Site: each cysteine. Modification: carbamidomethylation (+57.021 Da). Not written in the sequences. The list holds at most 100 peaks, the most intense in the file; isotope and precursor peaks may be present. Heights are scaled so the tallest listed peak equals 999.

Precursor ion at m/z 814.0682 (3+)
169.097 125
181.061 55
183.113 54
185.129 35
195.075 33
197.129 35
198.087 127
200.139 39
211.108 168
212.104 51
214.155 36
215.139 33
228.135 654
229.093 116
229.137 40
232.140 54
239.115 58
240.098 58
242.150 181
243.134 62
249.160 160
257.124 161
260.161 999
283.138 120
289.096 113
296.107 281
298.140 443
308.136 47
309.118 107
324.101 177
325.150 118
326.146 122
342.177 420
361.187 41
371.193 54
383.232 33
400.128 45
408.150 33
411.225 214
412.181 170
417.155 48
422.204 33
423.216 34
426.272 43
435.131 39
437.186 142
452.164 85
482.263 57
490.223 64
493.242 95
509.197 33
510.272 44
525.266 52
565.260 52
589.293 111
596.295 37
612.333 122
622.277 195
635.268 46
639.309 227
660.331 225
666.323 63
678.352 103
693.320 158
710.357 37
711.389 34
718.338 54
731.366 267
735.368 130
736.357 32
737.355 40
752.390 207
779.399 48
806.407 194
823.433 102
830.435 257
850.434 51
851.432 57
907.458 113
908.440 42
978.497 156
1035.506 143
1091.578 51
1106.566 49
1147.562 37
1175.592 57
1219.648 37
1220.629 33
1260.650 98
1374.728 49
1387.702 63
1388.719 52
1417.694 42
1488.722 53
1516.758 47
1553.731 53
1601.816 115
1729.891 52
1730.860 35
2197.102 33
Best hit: LNNPAEIATQIDHALQQCYIQ [0.98]
PTMs: only the fixed ones
Error: -1.0 ppm
Backbone bonds with an ion: 13 of 20
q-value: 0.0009
Source protein: Pyruvate decarboxylase (BJF96_g10023, A0A2J8D0J1)
Residues: 147-167
Species: Verticillium dahliae
Precursor neutral mass: 2439.183 Da
Cleavage: one end was not made by the enzyme
Peak labels: 260.16 -> y2, 423.22 -> y3, 228.14 -> b2, 342.18 -> b3, 510.27 -> b5, 639.31 -> b6, 752.39 -> b7, 823.43 -> b8, 1417.69 -> b13, 1488.72 -> b14, 1601.82 -> b15, 1729.89 -> b16, 1147.56 -> b20(2+), 242.15 -> y2-H2O, 243.13 -> y2-NH3, 211.11 -> b2-NH3, 325.15 -> b3-NH3, 422.20 -> b4-NH3, 493.24 -> b5-NH3, 622.28 -> b6-NH3, 735.37 -> b7-NH3, 806.41 -> b8-NH3, 907.46 -> b9-NH3, 1035.51 -> b10-NH3, 736.36 -> b14-NH3(2+), 200.14 -> a2, 283.14 -> NPA internal, 298.14 -> PAE internal, 326.15 -> NNP internal, 411.23 -> PAEI internal, 412.18 -> NPAE internal, 417.16 -> QQC internal, 437.19 -> CYI internal, 482.26 -> PAEIA internal, 229.14 -> b2 M+1

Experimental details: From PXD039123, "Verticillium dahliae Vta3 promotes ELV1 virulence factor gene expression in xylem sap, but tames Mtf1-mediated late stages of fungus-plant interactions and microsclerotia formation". In terms of species, the sample is from Verticillium dahliae JR2. Sample conditions: strain: JR2; material: mycelium; medium: potato dextrose medium; time: 5 days growth; extract: GFP-Trap pull-down eluate. Proteins were proteolysed with trypsin. Measured on Q Exactive HF. Note that fragments of known charge are reported as if singly charged.